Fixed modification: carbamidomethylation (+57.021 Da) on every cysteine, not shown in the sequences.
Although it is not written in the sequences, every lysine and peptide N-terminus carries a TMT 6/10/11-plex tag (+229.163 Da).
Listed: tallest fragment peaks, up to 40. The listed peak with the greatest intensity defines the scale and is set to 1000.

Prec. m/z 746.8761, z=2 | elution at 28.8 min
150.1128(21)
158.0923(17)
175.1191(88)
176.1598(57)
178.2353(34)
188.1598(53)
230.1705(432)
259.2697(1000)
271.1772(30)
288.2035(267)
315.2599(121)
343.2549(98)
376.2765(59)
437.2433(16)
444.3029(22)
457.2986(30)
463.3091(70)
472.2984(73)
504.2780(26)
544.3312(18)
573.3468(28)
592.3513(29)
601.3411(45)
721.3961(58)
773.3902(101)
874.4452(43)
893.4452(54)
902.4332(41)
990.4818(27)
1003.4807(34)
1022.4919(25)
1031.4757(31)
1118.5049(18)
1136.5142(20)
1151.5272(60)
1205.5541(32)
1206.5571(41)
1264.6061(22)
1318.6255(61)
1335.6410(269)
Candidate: LNSQSDDTDIR (99%)
Molecular formula: C57[13C]4H102N17[15N]O25 | Calculated monoisotopic mass: 1491.7368 Da | Precursor mass error: +0.6 ppm | Bond coverage: 7 of 10 | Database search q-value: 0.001 | Neutral mass: 1491.738 Da | Order taken from the database: Q4-D6, T8-D9
Peaks accounted for:
230.17,cleaved tag
288.20,y2
315.26,a1
343.25,b1
175.12,y1
1318.63,b10
874.45,b6
1206.56,b9 isotope
1205.55,b9
457.30,b2
271.18,y2-NH3
504.28,y4
544.33,b3
158.09,y1-NH3
Likely co-fragmented peptide: IEEGDEESK [z=2] - y1 376.28, y2 463.31, b2 472.30, y3 592.35, b3 601.34, y4 721.40, b5 773.39, y6 893.45, b6 902.43, y7 1022.49, b7 1031.48, b8 1118.50, y8 1151.53

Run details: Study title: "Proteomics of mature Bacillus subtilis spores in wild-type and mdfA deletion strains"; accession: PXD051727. The analysed material came from Bacillus subtilis PY79. The sample: strain: PY79; material: mature spores; extract: high pH reversed-phase peptide fraction; fraction: 1. Cleavage enzyme: trypsin. The peptides were measured on Orbitrap Fusion.